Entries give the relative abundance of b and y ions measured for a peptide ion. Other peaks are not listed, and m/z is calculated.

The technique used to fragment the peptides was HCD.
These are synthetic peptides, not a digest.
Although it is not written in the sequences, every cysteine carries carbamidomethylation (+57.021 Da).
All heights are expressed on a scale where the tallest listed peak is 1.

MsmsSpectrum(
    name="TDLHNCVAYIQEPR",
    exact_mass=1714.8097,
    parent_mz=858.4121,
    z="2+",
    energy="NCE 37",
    mz=[175.1190, 217.0819, 272.1717, 330.1660, 401.2143, 467.2249, 529.2729, 581.2678, 642.3569, 693.8328, 741.2985, 750.3748, 805.4203, 840.3669, 876.4574, 911.4040, 975.5258, 1074.4673, 1135.5564, 1187.5514, 1249.5994, 1386.6583],
    intensity=[0.20, 0.12, 1.00, 0.01, 0.06, 0.22, 0.14, 0.16, 0.18, 0.11, 0.10, 0.01, 0.25, 0.06, 0.47, 0.08, 0.31, 0.04, 0.42, 0.01, 0.58, 0.04],
    ion=["y1", "b2", "y2", "b3", "y3", "b4", "y4", "b5", "y5", "y11^2+", "b6", "y12^2+", "y6", "b7", "y7", "b8", "y8", "b9", "y9", "b10", "y10", "y11"]
)

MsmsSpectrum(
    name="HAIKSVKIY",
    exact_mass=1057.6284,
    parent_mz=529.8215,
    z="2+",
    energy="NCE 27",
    mz=[182.0812, 209.1033, 295.1652, 322.1874, 382.7425, 423.2602, 439.2845, 450.2823, 461.2920, 609.3607, 636.3828, 737.4556, 764.4777, 850.5397, 921.5768],
    intensity=[0.12, 0.20, 0.13, 0.05, 0.24, 0.04, 1.00, 0.02, 0.03, 0.02, 0.06, 0.06, 0.10, 0.12, 0.08],
    ion=["y1", "b2", "y2", "b3", "b7^2+", "y3", "b8^2+", "b4", "y8^2+", "y5", "b6", "y6", "b7", "y7", "y8"]
)

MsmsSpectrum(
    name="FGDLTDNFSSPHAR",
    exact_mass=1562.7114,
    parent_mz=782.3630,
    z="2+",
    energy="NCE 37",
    mz=[175.1190, 205.0972, 246.1561, 320.1241, 383.2150, 480.2677, 567.2997, 654.3318, 801.4002, 915.4431, 1030.4701, 1131.5178, 1244.6018],
    intensity=[0.51, 0.18, 0.16, 1.00, 0.11, 0.48, 0.29, 0.53, 0.31, 0.50, 0.50, 0.44, 0.08],
    ion=["y1", "b2", "y2", "b3", "y3", "y4", "y5", "y6", "y7", "y8", "y9", "y10", "y11"]
)

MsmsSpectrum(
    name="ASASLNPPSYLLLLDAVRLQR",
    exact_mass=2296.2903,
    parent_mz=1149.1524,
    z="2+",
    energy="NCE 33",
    mz=[175.1190, 317.1456, 416.2616, 430.2296, 544.2725, 641.3253, 736.9510, 742.4683, 828.9934, 857.4952, 877.5198, 934.5413, 970.5792, 991.0833, 1034.5994, 1070.1179, 1656.9795, 1754.0323],
    intensity=[0.18, 0.10, 0.06, 0.06, 0.08, 0.04, 0.05, 0.68, 0.04, 0.08, 1.00, 0.19, 0.04, 0.08, 0.07, 0.06, 0.07, 0.12],
    ion=["y1", "b4", "y3", "b5", "b6", "b7", "y12^2+", "y6", "y14^2+", "y7", "y15^2+", "y16^2+", "y8", "y17^2+", "y18^2+", "y19^2+", "y14", "y15"]
)

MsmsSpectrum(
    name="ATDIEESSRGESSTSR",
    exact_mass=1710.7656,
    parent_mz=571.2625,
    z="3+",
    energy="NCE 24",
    mz=[173.0921, 175.1190, 262.1510, 269.1350, 288.1190, 363.1987, 401.2031, 440.2176, 450.2307, 483.7336, 495.2303, 523.7411, 527.2496, 530.2457, 537.2627, 588.2624, 591.7709, 631.7784, 656.2922, 659.2883, 666.3053, 675.2944, 712.8342, 723.3268, 746.3203, 770.3477, 820.8715],
    intensity=[0.16, 0.01, 0.01, 0.01, 0.12, 0.01, 0.05, 0.01, 0.01, 0.03, 0.01, 0.01, 0.11, 0.02, 0.03, 0.02, 0.25, 0.01, 0.76, 0.01, 0.01, 0.01, 0.31, 0.02, 0.01, 1.00, 0.08],
    ion=["b2", "y1", "y2", "y5^2+", "b3", "y3", "b4", "y8^2+", "y4", "y9^2+", "b9^2+", "b10^2+", "y10^2+", "b5", "y5", "b11^2+", "y11^2+", "b12^2+", "y12^2+", "b6", "y6", "b13^2+", "y13^2+", "y7", "b7", "y14^2+", "y15^2+"]
)

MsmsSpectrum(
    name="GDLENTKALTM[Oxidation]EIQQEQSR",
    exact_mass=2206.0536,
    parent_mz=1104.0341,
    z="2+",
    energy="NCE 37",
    mz=[175.1190, 286.1397, 390.2096, 519.2521, 630.2729, 647.3107, 775.3693, 829.4050, 888.4534, 942.4891, 1017.4960, 1265.5791, 1449.7002],
    intensity=[0.65, 0.80, 0.57, 0.44, 0.46, 0.50, 0.63, 0.78, 1.00, 0.30, 0.68, 0.54, 0.31],
    ion=["y1", "b3", "y3", "y4", "b6", "y5", "y6", "b8", "y7", "b9", "y8", "y10", "y12"]
)

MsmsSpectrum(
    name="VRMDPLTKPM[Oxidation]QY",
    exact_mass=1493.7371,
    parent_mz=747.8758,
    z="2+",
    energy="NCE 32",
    mz=[256.1768, 310.1397, 457.1751, 502.2442, 519.7919, 554.2279, 657.3389, 682.3229, 698.3416, 712.3810, 783.3705, 813.4287, 941.5237, 993.5074],
    intensity=[0.04, 0.09, 0.05, 1.00, 0.05, 0.45, 0.03, 0.07, 0.03, 0.13, 0.04, 0.13, 0.78, 0.17],
    ion=["b2", "y2", "y3", "b4", "b9^2+", "y4", "b11^2+", "y5", "y11^2+", "b6", "y6", "b7", "b8", "y8"]
)

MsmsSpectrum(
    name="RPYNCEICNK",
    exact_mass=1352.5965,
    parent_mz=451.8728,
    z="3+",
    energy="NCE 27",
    mz=[147.1128, 211.0968, 254.1611, 261.1557, 266.1373, 267.6389, 332.1602, 346.1527, 410.6740, 412.1755, 417.2245, 421.1864, 467.2160, 469.1969, 531.2674, 534.2704, 663.3130, 691.2980, 820.3406, 823.3437, 933.4247, 937.3866],
    intensity=[0.06, 0.01, 0.53, 0.25, 0.11, 0.08, 0.04, 0.12, 0.05, 0.09, 0.40, 0.84, 0.02, 0.01, 0.67, 1.00, 0.34, 0.26, 0.23, 0.13, 0.02, 0.01],
    ion=["y1", "y3^2+", "b2", "y2", "b4^2+", "y4^2+", "y5^2+", "b5^2+", "b6^2+", "y6^2+", "b3", "y3", "b7^2+", "y7^2+", "b4", "y4", "y5", "b5", "b6", "y6", "b7", "y7"]
)

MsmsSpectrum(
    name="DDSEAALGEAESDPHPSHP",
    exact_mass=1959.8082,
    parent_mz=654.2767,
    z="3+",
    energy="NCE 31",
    mz=[116.0706, 231.0612, 318.0932, 336.1666, 437.2143, 447.1358, 518.1729, 537.2360, 589.2100, 630.2680, 671.3260, 686.8101, 702.2941, 722.3286, 786.3529, 873.3849, 1073.4647],
    intensity=[0.75, 0.51, 0.25, 0.15, 0.85, 0.21, 0.16, 0.39, 0.23, 0.64, 1.00, 0.29, 0.13, 0.27, 0.14, 0.21, 0.18],
    ion=["y1", "b2", "b3", "y6^2+", "y4", "b4", "b5", "y10^2+", "b6", "y12^2+", "y6", "y13^2+", "b7", "y14^2+", "y7", "y8", "y10"]
)

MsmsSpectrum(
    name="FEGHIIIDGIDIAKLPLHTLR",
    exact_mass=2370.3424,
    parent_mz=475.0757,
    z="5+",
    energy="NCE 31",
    mz=[175.1190, 263.6584, 368.7269, 389.2507, 425.2689, 426.2627, 471.1987, 482.9646, 489.3164, 524.8349, 526.3096, 559.0016, 581.3770, 584.2827, 638.8904, 639.3937, 697.3668, 723.9432, 736.4464, 781.4567, 849.5305],
    intensity=[0.13, 0.15, 0.25, 0.23, 0.19, 0.29, 0.34, 0.15, 0.21, 0.29, 0.27, 0.17, 0.30, 0.33, 0.78, 0.47, 0.21, 0.19, 1.00, 0.42, 0.29],
    ion=["y1", "y4^2+", "y6^2+", "y3", "y7^2+", "y11^3+", "b4", "y13^3+", "y8^2+", "y9^2+", "y4", "y15^3+", "y10^2+", "b5", "y11^2+", "y5", "b6", "y13^2+", "y6", "y14^2+", "y7"]
)

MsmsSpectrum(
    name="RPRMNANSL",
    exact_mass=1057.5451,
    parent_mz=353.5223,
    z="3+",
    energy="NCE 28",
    mz=[132.1019, 219.1339, 254.1611, 271.1550, 328.1765, 363.6950, 420.7165, 464.2325, 840.4257],
    intensity=[0.27, 0.09, 0.05, 0.03, 0.30, 0.35, 1.00, 0.33, 0.08],
    ion=["y1", "y2", "b2", "b4^2+", "b5^2+", "b6^2+", "b7^2+", "b8^2+", "b7"]
)

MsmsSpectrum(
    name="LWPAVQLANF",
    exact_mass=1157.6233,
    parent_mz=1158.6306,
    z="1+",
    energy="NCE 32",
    mz=[280.1292, 300.1707, 397.2234, 464.2504, 468.2605, 567.3289, 592.3090, 691.3774, 695.3875, 808.4716, 859.4672, 879.5087, 1045.5465],
    intensity=[0.15, 0.81, 0.16, 0.30, 0.34, 0.48, 0.32, 0.08, 1.00, 0.26, 0.87, 0.27, 0.13],
    ion=["y2", "b2", "b3", "y4", "b4", "b5", "y5", "y6", "b6", "b7", "y8", "b8", "y9"]
)

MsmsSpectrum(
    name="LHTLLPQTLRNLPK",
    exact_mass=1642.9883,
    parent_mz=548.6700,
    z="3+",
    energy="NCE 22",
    mz=[147.1128, 244.1656, 251.1503, 352.1979, 465.2820, 533.8220, 578.3661, 590.3641, 644.3802, 646.9061, 675.4188, 697.4299, 700.9222, 749.4487, 765.9594, 841.5254, 1066.6367],
    intensity=[0.01, 0.04, 0.35, 0.04, 0.01, 0.09, 0.02, 0.06, 0.02, 0.15, 0.01, 1.00, 0.04, 0.01, 0.01, 0.01, 0.02],
    ion=["y1", "y2", "b2", "b3", "b4", "y9^2+", "b5", "y10^2+", "b11^2+", "y11^2+", "b6", "y12^2+", "b12^2+", "b13^2+", "y13^2+", "y7", "y9"]
)

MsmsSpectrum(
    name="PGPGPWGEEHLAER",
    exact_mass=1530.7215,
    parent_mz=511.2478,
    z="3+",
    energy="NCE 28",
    mz=[155.0815, 175.1190, 252.1343, 304.1616, 309.1557, 313.1745, 375.1987, 377.6957, 406.2085, 442.2170, 470.7278, 488.2827, 522.7303, 563.7675, 592.2878, 612.2938, 625.3416, 640.8046, 649.3093, 689.3309, 717.8417, 754.3842, 778.3519, 883.4268, 907.3945, 940.4483, 1126.5276, 1280.6018],
    intensity=[0.42, 0.11, 0.04, 0.02, 0.13, 0.09, 0.16, 0.10, 0.03, 0.02, 0.09, 0.19, 0.12, 0.09, 0.02, 0.54, 0.12, 0.49, 0.02, 0.77, 1.00, 0.06, 0.05, 0.03, 0.06, 0.11, 0.03, 0.02],
    ion=["b2", "y1", "b3", "y2", "b4", "y5^2+", "y3", "y6^2+", "b5", "y7^2+", "y8^2+", "y4", "b10^2+", "y9^2+", "b6", "y10^2+", "y5", "y11^2+", "b7", "y12^2+", "y13^2+", "y6", "b8", "y7", "b9", "y8", "y9", "y11"]
)